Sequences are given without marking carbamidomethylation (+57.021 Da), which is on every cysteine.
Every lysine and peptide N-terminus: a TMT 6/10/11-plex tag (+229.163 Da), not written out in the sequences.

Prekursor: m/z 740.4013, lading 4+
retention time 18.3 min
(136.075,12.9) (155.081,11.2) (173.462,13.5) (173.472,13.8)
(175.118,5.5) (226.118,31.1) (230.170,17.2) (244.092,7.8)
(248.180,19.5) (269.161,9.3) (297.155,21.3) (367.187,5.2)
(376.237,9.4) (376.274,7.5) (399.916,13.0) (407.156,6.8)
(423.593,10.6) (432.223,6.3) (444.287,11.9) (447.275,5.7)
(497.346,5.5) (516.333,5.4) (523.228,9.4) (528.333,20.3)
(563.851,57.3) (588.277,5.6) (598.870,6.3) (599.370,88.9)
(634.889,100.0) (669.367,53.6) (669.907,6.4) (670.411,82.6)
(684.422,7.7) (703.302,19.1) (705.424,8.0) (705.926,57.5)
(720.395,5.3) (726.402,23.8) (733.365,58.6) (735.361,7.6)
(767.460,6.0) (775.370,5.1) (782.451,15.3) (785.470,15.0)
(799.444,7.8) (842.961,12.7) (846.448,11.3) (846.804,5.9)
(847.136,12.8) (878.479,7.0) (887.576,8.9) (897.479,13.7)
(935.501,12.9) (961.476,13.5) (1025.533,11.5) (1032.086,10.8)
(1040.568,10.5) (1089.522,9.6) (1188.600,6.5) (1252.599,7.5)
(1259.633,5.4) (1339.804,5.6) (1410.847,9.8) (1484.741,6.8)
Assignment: KAASAPAAAAAAPGAAYQDIPISNM[+15.9949]R
Probability correct: 99%
Molecular formula: C123[13C]8H214N34[15N]2O39S | Calculated monoisotopic mass: 2957.5799 Da | Intensity explained: 71%
Fragment ions: 136.08 -> immonium Y; 155.08 -> int. PG; 175.12 -> y1; 226.12 -> int. APG; 230.17 -> intact tag; 244.09 -> int. QD; 297.16 -> int. AAPG; 367.19 -> y6 2+; 407.16 -> int. YQD; 444.29 -> b5 2+; 523.23 -> y4; 528.33 -> b7 2+; 563.85 -> b8 2+; 588.28 -> int. PGAAYQ; 599.37 -> b9 2+; 634.89 -> b10 2+; 669.37 -> y6-CH4SO; 670.41 -> b11 2+; 705.93 -> b12 2+; 733.37 -> y6; 782.45 -> y7-CH4SO; 846.45 -> y7; 887.58 -> b5; 897.48 -> y8-CH4SO; 961.48 -> y8; 1025.53 -> y9-CH4SO; 1188.60 -> y10-CH4SO; 1252.60 -> y10; 1259.63 -> y11-CH4SO; 1339.80 -> b11; 1410.85 -> b12; 1484.74 -> y14-CH4SO

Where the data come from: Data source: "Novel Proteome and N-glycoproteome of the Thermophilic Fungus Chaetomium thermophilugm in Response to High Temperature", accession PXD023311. The sample comes from Thermochaetoides thermophila. Proteolytic enzyme: trypsin. Instrument: Q Exactive Plus (fragmentation by HCD).